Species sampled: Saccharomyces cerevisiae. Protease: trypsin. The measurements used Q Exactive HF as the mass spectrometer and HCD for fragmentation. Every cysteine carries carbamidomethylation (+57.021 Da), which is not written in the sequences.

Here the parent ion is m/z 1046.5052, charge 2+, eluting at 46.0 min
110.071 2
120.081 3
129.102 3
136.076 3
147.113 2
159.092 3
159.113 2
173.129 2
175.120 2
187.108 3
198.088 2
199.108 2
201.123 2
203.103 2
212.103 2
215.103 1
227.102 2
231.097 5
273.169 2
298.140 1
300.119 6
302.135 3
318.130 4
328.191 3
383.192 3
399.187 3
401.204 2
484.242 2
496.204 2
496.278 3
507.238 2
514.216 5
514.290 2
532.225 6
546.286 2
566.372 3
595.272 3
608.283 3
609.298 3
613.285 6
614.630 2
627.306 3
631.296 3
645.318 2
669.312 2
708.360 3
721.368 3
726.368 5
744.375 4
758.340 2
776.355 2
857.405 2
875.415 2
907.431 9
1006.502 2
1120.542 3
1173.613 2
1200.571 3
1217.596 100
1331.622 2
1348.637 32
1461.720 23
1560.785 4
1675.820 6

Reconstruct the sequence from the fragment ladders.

The uncharged mass of the precursor at m/z 1046.5052 (2+) is 2090.996 Da.

y series, C-terminal end first, starting from the mass of water plus a proton (19.018):
y1 175.120: +156.102 = R
y ion 507.238: +332.118 = a stretch that the mass alone does not identify
y ion 608.283: +101.045 = T
y ion 721.368: +113.085 = L/I
y ion 907.431: +186.063 = tentatively W, or A + D, or E + G, order unknown
y ion 1006.502: +99.071 = V
y ion 1120.542: +114.040 = N
y ion 1217.596: +97.054 = P
y ion 1348.637: +131.041 = M
y ion 1461.720: +113.083 = L/I
y ion 1560.785: +99.065 = V
y ion 1675.820: +115.035 = D
From: last y ion; to: whole peptide (MH+); difference: 416.18 = a stretch that the mass alone does not identify

From the N-terminus, the b series, with one proton (1.007) as its origin:
b2 231.097: +230.090 = tentatively E + T, or M + V, order unknown
b3 318.130: +87.033 = S
b5 532.225: +214.095 = tentatively D + V, order unknown
b6 631.296: +99.071 = V
b7 744.375: +113.079 = L/I
b8 875.415: +131.040 = M

Given the precursor mass, the b ion at 318.130 and the y ion at 1675.820 break bonds that are 99.06 apart: V

Result: {230.090}SVDVLMPNV{186.063}LT{332.118}R, incomplete where a mass is shown. Leu and Ile weigh the same, so both are written L.

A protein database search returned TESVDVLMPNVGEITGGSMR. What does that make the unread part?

230.090 Da is TE, whose residues add up to 230.090.
186.063 Da is GE, whose residues add up to 186.064.
332.118 Da is GGSM, whose residues add up to 332.115.
The peptide's calculated mass is 2090.998 Da.

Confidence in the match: 99%
Annotation:
159.113 → internal-SV-28
175.120 → y(1)
187.108 → internal-SV
203.103 → a(2)
212.103 → internal-PN
215.103 → internal-VD
231.097 → b(2)
300.119 → b(3)-18
302.135 → internal-SVD
318.130 → b(3)
399.187 → b(4)-18
401.204 → internal-SVDV
507.238 → y(5)
514.216 → b(5)-18
532.225 → b(5)
608.283 → y(6)
609.298 → y(12)(2+)
613.285 → b(6)-18
631.296 → b(6)
721.368 → y(7)
726.368 → b(7)-18
744.375 → b(7)
857.405 → b(8)-18
875.415 → b(8)
907.431 → y(9)
1006.502 → y(10)
1120.542 → y(11)
1200.571 → y(12)-17
1217.596 → y(12)
1331.622 → y(13)-17
1348.637 → y(13)
1461.720 → y(14)
1560.785 → y(15)
1675.820 → y(16)